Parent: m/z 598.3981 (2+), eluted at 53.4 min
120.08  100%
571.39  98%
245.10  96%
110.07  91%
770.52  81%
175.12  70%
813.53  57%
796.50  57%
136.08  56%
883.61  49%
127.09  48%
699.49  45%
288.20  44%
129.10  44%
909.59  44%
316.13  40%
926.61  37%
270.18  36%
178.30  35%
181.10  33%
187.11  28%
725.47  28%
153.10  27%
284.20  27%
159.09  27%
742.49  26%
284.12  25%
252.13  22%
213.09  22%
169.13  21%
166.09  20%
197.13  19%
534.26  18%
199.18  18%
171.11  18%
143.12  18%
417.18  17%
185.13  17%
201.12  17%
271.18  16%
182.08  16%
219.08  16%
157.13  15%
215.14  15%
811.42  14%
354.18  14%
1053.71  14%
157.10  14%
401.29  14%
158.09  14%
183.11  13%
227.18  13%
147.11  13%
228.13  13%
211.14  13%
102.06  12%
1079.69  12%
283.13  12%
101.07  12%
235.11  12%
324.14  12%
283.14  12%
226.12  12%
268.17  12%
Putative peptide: VGILAK[Carbamyl]GLLLR
Confidence in the match: fairly high
Lower-ranked matches: none
Modifications: carbamylation on K6
Calculated mass: 1194.7812 Da
Bonds covered: 8 of 10
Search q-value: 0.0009
Source protein: Zinc finger RNA-binding protein (O3P69_000562, A0AAW0UTW1)
Residues: 620-630
Precursor neutral mass: 1194.782 Da
Fragment annotation: 175.12 = y1; 288.20 = y2; 401.29 = y3; 571.39 = y5; 742.49 = y6; 813.53 = y7; 926.61 = y8; 157.10 = b2; 270.18 = b3; 158.09 = y1-17; 271.18 = y2-17; 725.47 = y6-17; 796.50 = y7-17; 909.59 = y8-17; 1079.69 = y10-17; 129.10 = a2; 284.20 = internal-GIL

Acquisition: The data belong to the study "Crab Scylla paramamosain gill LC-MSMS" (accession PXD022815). This sample is of Scylla paramamosain origin. The digest was prepared with trypsin. Precursors were fragmented using HCD; instrument: Orbitrap Fusion Lumos.